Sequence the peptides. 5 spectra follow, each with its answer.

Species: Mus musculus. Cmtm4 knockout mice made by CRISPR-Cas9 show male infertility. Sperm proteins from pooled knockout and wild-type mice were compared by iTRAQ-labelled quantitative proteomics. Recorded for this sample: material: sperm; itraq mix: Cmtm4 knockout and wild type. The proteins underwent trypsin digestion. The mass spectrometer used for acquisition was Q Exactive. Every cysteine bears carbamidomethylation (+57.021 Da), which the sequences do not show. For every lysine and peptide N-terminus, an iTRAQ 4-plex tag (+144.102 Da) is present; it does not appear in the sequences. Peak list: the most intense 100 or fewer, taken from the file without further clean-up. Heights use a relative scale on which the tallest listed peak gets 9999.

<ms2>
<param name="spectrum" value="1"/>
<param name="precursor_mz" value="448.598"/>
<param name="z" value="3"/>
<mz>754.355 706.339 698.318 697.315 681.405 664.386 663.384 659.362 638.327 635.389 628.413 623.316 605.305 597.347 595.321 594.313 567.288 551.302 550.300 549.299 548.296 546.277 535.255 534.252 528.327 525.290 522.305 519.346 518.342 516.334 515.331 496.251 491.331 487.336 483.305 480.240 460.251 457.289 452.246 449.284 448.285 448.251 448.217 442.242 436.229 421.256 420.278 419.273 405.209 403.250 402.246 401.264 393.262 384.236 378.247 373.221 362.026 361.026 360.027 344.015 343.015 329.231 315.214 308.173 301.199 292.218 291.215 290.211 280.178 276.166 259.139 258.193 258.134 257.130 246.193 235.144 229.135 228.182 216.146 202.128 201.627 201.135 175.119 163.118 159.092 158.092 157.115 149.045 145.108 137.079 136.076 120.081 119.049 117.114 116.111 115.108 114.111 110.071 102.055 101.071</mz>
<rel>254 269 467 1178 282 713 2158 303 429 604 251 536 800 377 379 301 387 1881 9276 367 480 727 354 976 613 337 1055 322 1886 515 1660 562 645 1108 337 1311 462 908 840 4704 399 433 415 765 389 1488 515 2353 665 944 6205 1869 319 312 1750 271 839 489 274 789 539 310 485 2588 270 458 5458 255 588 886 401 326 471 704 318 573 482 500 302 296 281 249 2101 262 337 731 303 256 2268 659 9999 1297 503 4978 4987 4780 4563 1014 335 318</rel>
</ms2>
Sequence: YIEIYVQK
Confidence: 99%
Formula: C59[13C]6H102N12[15N]2O16
Fragment assignments: 136.076 (immonium Y), 550.300 (b3), 402.246 (y2-NH3), 291.215 (y1), 116.111 (tag reporter), 117.114 (tag reporter), 115.108 (tag reporter), 114.111 (tag reporter), 308.173 (b1), 419.273 (y2), 145.108 (cleaved tag), 663.384 (b4), 518.342 (y3), 551.302 (b3 isotope), 401.264 (y2-H2O), 421.256 (b2), 522.305 (a3), 403.250 (y2-NH3 isotope), 664.386 (b4 isotope), 137.079 (immonium Y isotope), 635.389 (a4), 280.178 (a1), 420.278 (y2 isotope), 292.218 (y1 isotope), 102.055 (immonium E), 519.346 (y3 isotope), 393.262 (a2), 101.071 (immonium Q), 681.405 (y4), 201.627 (y2-NH3^2)

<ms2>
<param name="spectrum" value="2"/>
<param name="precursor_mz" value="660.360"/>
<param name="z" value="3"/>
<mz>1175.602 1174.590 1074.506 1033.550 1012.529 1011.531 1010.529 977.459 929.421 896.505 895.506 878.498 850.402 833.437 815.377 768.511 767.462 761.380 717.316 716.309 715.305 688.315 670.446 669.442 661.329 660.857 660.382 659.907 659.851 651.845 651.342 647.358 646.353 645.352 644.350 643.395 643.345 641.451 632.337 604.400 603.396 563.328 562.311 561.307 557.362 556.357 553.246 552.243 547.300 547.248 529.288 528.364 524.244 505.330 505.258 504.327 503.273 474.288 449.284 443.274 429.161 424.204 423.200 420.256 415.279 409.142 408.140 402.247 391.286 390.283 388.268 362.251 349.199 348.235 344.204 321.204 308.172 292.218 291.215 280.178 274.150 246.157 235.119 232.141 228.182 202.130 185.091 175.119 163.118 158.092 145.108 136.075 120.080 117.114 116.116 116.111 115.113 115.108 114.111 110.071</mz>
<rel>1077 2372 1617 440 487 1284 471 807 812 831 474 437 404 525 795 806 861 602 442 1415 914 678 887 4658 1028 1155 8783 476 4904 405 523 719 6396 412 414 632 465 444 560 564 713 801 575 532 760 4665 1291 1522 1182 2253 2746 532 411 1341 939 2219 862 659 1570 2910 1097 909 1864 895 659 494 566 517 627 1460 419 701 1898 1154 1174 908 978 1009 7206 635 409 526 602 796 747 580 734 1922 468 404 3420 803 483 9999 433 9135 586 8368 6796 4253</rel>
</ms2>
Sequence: AQVLLVHPSEDPEEK
Confidence: 99%
Formula: C82[13C]6H143N21[15N]2O28; Protein match: Protein TBATA (Tbata, Q7TSD4); Taxon: Mus musculus
Fragment assignments: 117.114 (tag reporter), 116.111 (tag reporter), 115.108 (tag reporter), 291.215 (y1), 114.111 (tag reporter), 646.353 (y4), 556.357 (b4), 669.442 (b5), 110.071 (immonium H), 145.108 (cleaved tag), 443.274 (b3), 1074.506 (y8), 344.204 (b2), 429.161 (internal PSED), 292.218 (y1 isotope), 420.256 (y2), 670.446 (b5 isotope), 977.459 (y7), 768.511 (b6), 557.362 (b4 isotope), 647.358 (y4 isotope), 415.279 (a3), 761.380 (y5), 115.113 (tag reporter), 528.364 (a4), 402.247 (y2-H2O), 641.451 (a5), 116.116 (tag reporter)

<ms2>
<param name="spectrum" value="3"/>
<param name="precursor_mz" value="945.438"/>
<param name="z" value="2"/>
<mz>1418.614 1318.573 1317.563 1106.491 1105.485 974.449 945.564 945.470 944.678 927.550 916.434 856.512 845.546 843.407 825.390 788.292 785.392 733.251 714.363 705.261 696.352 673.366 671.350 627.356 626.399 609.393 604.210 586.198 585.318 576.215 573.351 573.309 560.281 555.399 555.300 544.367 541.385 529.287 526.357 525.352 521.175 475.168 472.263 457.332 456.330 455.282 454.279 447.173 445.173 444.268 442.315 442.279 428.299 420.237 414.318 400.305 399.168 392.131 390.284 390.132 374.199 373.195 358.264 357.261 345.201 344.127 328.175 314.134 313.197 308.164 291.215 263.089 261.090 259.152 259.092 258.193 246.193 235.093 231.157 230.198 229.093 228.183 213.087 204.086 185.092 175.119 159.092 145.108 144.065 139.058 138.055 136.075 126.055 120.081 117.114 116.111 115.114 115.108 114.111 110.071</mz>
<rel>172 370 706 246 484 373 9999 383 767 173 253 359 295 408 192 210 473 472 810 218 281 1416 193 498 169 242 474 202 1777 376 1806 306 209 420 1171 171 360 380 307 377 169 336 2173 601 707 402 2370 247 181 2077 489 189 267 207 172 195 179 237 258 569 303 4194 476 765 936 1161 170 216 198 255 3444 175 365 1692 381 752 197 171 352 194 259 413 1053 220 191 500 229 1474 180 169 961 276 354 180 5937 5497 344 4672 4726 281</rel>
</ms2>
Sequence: NNVTPDMMEEMYK
Confidence: 99%
Formula: C74[13C]6H128N18[15N]2O26S3; Protein match: Large ribosomal subunit protein uL18 (Rpl5, P47962); Taxon: Mus musculus
Fragment assignments: 117.114 (tag reporter), 116.111 (tag reporter), 114.111 (tag reporter), 115.108 (tag reporter), 373.195 (b2), 291.215 (y1), 454.279 (y2), 472.263 (b3), 444.268 (a3), 585.318 (y3), 259.152 (b1), 145.108 (cleaved tag), 555.300 (b4-H2O), 344.127 (internal PDM), 213.087 (internal PD), 345.201 (a2), 714.363 (y4), 1317.563 (y9), 390.132 (internal MEE), 1105.485 (y7), 604.210 (internal PDMME), 785.392 (b6), 733.251 (internal PDMMEE), 843.407 (y5), 455.282 (y2 isotope), 259.092 (internal EE), 974.449 (y6), 1318.573 (y9 isotope), 261.090 (internal ME), 231.157 (a1), 115.114 (tag reporter), 475.168 (internal PDMM), 573.309 (b4), 374.199 (b2 isotope), 696.352 (y4-H2O), 136.075 (immonium Y), 916.434 (b7), 1106.491 (y7 isotope), 392.131 (internal MME), 314.134 (internal TPD), 825.390 (y5-H2O), 185.092 (internal PD-CO), 445.173 (internal TPDM), 263.089 (internal MM), 1418.614 (y10), 235.093 (internal MM-CO), 521.175 (internal MMEE)

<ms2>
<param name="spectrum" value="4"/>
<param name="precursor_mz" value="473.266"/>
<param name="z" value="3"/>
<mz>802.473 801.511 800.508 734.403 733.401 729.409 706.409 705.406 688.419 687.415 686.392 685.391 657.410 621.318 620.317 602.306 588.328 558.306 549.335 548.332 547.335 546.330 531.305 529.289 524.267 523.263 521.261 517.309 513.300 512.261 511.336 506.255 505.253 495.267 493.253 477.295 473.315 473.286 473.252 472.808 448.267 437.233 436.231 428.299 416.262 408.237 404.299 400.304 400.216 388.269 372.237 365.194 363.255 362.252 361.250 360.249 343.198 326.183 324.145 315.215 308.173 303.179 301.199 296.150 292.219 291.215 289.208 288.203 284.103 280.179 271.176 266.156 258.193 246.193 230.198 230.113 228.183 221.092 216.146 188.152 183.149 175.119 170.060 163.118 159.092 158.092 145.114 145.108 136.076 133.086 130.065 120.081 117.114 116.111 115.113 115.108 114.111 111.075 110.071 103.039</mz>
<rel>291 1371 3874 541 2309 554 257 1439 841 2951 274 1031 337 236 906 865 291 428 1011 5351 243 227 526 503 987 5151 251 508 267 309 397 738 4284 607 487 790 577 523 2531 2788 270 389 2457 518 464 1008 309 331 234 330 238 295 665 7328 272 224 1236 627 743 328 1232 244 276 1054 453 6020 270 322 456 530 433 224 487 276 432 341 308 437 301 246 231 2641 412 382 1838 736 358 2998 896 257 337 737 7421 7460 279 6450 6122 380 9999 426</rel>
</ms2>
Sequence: YGASPLHWAK
Confidence: 99%
Formula: C62[13C]6H100N16[15N]2O15; Protein match: 85/88 kDa calcium-independent phospholipase A2 (Pla2g6, P97819); Taxon: Mus musculus
Fragment assignments: 110.071 (immonium H), 116.111 (tag reporter), 117.114 (tag reporter), 362.252 (y2), 115.108 (tag reporter), 114.111 (tag reporter), 291.215 (y1), 548.332 (y3), 523.263 (b4), 505.253 (b4-H2O), 145.108 (cleaved tag), 436.231 (b3), 733.401 (b6), 159.092 (immonium W), 705.406 (a6), 343.198 (y4^2), 308.173 (b1), 296.150 (internal HW-CO), 685.391 (y4), 549.335 (y3 isotope), 408.237 (a3), 524.267 (b4 isotope), 620.317 (b5), 136.076 (immonium Y), 602.306 (b5-H2O), 324.145 (internal HW), 506.255 (b4-H2O isotope), 363.255 (y2 isotope), 495.267 (a4), 734.403 (b6 isotope), 280.179 (a1), 531.305 (y3-NH3), 292.219 (y1 isotope), 437.233 (internal LHW), 111.075 (immonium H isotope), 365.194 (b2), 115.113 (tag reporter), 686.392 (y4 isotope), 448.267 (y6^2), 706.409 (a6 isotope), 621.318 (b5 isotope), 266.156 (y3-NH3^2)

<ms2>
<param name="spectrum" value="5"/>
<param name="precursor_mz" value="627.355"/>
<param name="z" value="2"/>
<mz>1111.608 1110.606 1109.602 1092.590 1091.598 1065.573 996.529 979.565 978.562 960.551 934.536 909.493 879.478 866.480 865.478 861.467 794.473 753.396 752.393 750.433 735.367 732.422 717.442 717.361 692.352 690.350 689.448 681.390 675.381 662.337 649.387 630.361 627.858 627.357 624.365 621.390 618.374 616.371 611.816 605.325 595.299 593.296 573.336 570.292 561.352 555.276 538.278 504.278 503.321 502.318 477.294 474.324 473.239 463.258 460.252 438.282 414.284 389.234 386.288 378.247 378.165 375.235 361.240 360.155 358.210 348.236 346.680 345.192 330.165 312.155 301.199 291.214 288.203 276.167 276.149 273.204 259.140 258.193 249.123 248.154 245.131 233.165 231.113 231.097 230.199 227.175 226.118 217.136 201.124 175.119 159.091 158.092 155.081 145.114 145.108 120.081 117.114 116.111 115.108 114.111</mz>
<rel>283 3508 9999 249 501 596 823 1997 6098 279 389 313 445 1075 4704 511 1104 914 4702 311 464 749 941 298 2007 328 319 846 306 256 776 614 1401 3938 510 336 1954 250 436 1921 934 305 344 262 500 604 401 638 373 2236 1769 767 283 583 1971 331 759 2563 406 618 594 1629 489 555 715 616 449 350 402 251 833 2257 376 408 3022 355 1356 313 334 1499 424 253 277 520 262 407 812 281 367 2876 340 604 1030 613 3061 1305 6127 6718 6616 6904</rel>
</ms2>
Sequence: MLLFTEVTR
Confidence: 99%
Formula: C54[13C]3H96N13[15N]O15S; Protein match: Rab GDP dissociation inhibitor beta (Gdi2, Q61598); Taxon: Mus musculus
Fragment assignments: 114.111 (tag reporter), 116.111 (tag reporter), 115.108 (tag reporter), 117.114 (tag reporter), 865.478 (y7), 752.393 (y6), 627.357 (precursor^2), 145.108 (cleaved tag), 276.149 (b1), 175.119 (y1), 389.234 (b2), 502.318 (b3), 605.325 (y5), 375.235 (y3), 248.154 (a1), 627.858 (precursor^2 isotope), 259.140 (y2-NH3), 120.081 (immonium F), 866.480 (y7 isotope), 753.396 (y6 isotope), 649.387 (b4), 474.324 (a3), 732.422 (b5-H2O), 358.210 (y3-NH3), 504.278 (y4), 158.092 (y1-NH3), 378.165 (internal FTE), 360.155 (internal FTE-H2O), 231.097 (internal TE), 861.467 (b6-H2O), 361.240 (a2), 735.367 (y6-NH3), 879.478 (b6), 276.167 (y2), 227.175 (internal LL), 330.165 (internal TEV), 503.321 (b3 isotope), 201.124 (internal VT), 621.390 (a4), 249.123 (internal FT), 750.433 (b5), 231.113 (internal FT-H2O), 312.155 (internal TEV-H2O)